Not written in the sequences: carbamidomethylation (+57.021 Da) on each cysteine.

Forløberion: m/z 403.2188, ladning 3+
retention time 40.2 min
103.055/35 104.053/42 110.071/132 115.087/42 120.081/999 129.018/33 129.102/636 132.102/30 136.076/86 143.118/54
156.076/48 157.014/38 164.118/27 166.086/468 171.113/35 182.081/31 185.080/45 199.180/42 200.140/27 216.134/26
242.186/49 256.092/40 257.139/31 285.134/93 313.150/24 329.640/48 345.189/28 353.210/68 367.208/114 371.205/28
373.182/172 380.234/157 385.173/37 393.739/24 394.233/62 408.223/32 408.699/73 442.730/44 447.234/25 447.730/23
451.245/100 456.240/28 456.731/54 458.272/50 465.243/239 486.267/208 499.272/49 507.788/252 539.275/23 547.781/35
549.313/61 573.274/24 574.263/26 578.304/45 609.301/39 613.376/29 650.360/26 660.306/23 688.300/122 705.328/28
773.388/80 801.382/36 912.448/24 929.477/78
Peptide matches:
1) LKDNSTRNIF: 99%
Elemental formula: C52H86N16O17; Theoretical neutral mass: 1206.6357 Da; Precursor mass error: -0.9 ppm; Neutral mass: 1206.635 Da; Residues whose order the peaks leave open: D3-S5
Annotation: 120.081 immonium F; 166.086 y1; 242.186 b2; 345.189 internal-STR; 408.223 b7++; 456.240 b8-H2O++; 456.731 b8-NH3++; 465.243 b8++; 539.275 y9-NH3++; 547.781 y9++; 549.313 y4; 650.360 y5; 912.448 b8-NH3; 929.477 b8

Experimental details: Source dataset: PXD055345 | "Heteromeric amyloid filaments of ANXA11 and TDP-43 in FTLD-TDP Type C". Sample origin: Homo sapiens. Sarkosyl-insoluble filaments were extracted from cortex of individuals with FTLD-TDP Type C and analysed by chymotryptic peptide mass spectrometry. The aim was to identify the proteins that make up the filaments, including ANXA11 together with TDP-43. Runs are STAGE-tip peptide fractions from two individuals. Recorded for this sample: material: prefrontal cortex, sarkosyl-insoluble filament extract; clinical group: FTLD-TDP type C; extract: sarkosyl-insoluble, chymotrypsin digest; fraction: 4. Cleaved with chymotrypsin. MS instrument: Q Exactive Plus | fragmentation: HCD.